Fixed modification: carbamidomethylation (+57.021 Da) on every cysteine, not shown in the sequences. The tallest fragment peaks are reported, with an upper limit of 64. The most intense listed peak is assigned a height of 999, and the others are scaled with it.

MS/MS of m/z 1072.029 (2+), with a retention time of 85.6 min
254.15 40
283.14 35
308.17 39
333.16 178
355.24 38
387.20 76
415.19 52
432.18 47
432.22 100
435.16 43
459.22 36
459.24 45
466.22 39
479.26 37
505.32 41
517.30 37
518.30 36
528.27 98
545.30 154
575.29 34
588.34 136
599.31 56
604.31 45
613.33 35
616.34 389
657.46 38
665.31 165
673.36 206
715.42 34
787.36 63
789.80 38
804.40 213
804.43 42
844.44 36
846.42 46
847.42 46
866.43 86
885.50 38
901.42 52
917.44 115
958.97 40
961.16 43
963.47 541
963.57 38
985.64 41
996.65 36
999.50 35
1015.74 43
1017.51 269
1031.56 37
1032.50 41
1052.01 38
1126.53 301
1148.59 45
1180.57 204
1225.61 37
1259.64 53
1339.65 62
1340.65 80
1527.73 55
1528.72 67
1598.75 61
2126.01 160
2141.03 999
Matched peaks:
333.16,b3
415.19,b4-NH3
432.22,b4
528.27,b5-NH3
545.30,b5
588.34,a6
599.31,b6-NH3
604.31,y10-H2O²⁺
616.34,b6
673.36,b7
787.36,b8-NH3
804.40,b8
847.42,y15-H2O²⁺
866.43,y7
901.42,b9-NH3
963.47,y8
999.50,b10-H2O
1017.51,b10
1126.53,y9
1180.57,b11
1225.61,y10
1259.64,b12-H2O
1339.65,y11
1340.65,y11 iso1
1527.73,y13
1598.75,y14
Proposed peptides:
#1 GQFVLAGMNVYPSEFENIK (0.99)
Modified residues: none | Molecular formula: C98H147N23O29S | Calculated monoisotopic mass: 2142.0456 Da | Share of listed intensity explained: 56% | Bond coverage: 10 of 18 | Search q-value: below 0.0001 | Protein's organism: Bos taurus | Neutral mass: 2142.043 Da | Order not shown by the fragments: G1-F3, S13-K19

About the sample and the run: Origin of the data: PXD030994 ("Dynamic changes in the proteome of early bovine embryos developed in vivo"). Species: Bos taurus. Conditions of this sample: strain: Holstein (donor dams); material: pooled embryos; setting: developed in vivo; time: 8-12 cell stage. The proteins underwent trypsin digestion. The experiment used timsTOF Pro as its mass spectrometer.